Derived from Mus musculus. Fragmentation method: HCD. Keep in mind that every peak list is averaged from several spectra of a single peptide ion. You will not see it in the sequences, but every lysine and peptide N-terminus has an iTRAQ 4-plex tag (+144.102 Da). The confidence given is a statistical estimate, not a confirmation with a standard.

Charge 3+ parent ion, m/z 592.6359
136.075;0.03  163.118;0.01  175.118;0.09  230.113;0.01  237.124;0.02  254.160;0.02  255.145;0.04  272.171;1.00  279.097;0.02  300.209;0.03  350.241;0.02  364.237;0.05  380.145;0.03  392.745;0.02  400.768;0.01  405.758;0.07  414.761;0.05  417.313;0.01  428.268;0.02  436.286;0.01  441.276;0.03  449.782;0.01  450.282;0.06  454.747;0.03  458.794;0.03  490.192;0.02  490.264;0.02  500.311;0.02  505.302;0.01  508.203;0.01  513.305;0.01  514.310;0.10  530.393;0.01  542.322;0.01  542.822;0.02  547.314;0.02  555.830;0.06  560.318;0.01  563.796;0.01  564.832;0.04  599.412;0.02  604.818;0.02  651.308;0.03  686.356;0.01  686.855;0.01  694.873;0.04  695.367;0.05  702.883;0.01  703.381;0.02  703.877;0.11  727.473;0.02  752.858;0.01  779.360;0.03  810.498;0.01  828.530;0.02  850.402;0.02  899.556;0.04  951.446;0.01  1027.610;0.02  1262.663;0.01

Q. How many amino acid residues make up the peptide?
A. Peptide length = 12 residues.

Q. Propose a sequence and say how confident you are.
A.
#1 KIS[Phospho]QTAQTYDPR, probability 99%

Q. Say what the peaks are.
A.
- imm Y, 136.075
- y1, 175.118
- internal QT, 230.113
- y2-18, 254.160
- y2-17, 255.145
- y2, 272.171
- internal YD, 279.097
- b3-98^2+, 300.209
- b4-98^2+, 364.237
- internal TYD, 380.145
- b5-98^2+, 414.761
- b1, 417.313
- b6-98^2+, 450.282
- b5-18^2+, 454.747
- b6-18^2+, 490.264
- internal QTYD, 508.203
- b7-98^2+, 514.310
- b2, 530.393
- b8-98^2+, 564.832
- b3-98, 599.412
- b8-18^2+, 604.818
- y5, 651.308
- b9-18^2+, 686.356
- b9-17^2+, 686.855
- b9^2+, 695.367
- b10-98^2+, 703.877
- b4-98, 727.473
- b10^2+, 752.858
- y6, 779.360
- b5-98, 828.530
- y7, 850.402
- b6-98, 899.556
- y8, 951.446
- b7-98, 1027.610